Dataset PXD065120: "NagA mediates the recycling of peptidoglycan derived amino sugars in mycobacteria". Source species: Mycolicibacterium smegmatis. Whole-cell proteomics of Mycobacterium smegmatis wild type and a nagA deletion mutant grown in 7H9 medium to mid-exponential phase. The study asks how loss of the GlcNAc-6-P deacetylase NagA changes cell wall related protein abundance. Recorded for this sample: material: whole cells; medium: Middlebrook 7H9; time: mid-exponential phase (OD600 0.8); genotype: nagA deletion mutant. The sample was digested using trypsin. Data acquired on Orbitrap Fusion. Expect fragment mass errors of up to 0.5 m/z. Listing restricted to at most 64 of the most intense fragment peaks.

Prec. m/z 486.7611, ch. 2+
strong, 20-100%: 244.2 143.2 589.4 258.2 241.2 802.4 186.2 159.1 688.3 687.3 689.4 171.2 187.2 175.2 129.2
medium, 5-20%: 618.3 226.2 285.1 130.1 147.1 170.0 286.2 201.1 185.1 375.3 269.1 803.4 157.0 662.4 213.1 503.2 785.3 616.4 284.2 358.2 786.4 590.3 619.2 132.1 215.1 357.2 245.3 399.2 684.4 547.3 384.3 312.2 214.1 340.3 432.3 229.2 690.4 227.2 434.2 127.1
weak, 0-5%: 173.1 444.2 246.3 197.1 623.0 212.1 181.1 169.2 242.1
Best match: WVALSGDPK
Match probability: 99%
Theoretical neutral mass: 971.5076 Da
Backbone bonds with an ion: 5 of 8
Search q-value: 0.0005
From protein: Urocanate hydratase (hutU, A0QRN3)
Organism: Mycolicibacterium smegmatis
Residues the ladder does not order: W1-V2, S5-D7
Peak annotations: 129.2 = y1-H2O | 147.1 = y1 | 226.2 = y2-H2O | 244.2 = y2 | 258.2 = a2 | 357.2 = b3 | 399.2 = y4-NH3 | 503.2 = y5 | 616.4 = y6 | 687.3 = y7